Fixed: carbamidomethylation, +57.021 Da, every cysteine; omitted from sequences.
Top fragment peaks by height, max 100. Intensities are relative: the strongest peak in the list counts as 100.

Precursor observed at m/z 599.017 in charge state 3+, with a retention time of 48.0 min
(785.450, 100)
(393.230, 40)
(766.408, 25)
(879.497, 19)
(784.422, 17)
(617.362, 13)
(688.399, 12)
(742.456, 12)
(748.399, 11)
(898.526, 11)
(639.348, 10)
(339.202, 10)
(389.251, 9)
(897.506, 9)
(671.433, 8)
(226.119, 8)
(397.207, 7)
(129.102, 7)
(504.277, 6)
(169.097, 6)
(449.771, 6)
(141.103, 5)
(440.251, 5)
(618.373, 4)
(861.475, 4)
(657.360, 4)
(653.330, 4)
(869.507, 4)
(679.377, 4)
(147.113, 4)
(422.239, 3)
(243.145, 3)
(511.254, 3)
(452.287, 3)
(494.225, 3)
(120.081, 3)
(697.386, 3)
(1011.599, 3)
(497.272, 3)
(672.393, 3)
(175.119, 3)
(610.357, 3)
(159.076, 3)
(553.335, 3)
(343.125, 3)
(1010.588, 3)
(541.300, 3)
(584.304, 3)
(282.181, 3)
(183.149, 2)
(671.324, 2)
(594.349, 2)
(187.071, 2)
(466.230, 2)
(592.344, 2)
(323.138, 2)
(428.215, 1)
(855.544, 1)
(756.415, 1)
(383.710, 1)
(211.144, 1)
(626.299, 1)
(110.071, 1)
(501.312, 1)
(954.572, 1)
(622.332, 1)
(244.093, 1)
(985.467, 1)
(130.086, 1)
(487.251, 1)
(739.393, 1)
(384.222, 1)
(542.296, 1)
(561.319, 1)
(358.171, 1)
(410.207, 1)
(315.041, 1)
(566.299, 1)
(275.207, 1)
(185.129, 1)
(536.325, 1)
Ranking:
* LPQLTGSSILPALDNKK | 95%
PTMs: none; Elemental formula: C80H139N21O25; Monoisotopic mass: 1794.0251 Da; Matched intensity: 77%; Cleavages seen: 16 of 16; Source protein: Cyclin-dependent kinase-like 1 (CDKL1, Q00532); Species: Homo sapiens; Residues whose order the peaks leave open: none
Fragment annotation: 129.102 y_1-18 | 130.086 y_1-17 | 141.103 internal PA-28 | 147.113 y_1 | 159.076 internal TG | 169.097 internal PA | 183.149 a_2 | 185.129 internal AL | 211.144 b_2 | 226.119 internal PQ | 243.145 internal NK | 275.207 y_2 | 282.181 internal LPA | 339.202 b_3 | 358.171 internal DNK | 384.222 y_7-18(2+) | 389.251 y_3 | 393.230 y_7(2+) | 397.207 internal PALD | 440.251 internal PQLT | 449.771 y_8(2+) | 452.287 b_4 | 487.251 y_4-17 | 497.272 internal PQLTG | 504.277 y_4 | 511.254 internal PALDN | 553.335 b_5 | 561.319 y_16(3+) | 584.304 internal PQLTGS | 592.344 b_6-18 | 610.357 b_6 | 617.362 y_5 | 639.348 internal PALDNK | 679.377 b_7-18 | 688.399 y_6 | 697.386 b_7 | 766.408 b_8-18 | 784.422 b_8 | 785.450 y_7 | 869.507 a_9 | 879.497 b_9-18 | 897.506 b_9 | 1010.588 b_10 | 1011.599 b_10 iso1

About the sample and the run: Organism: Homo sapiens. Note that fragmentation was by HCD.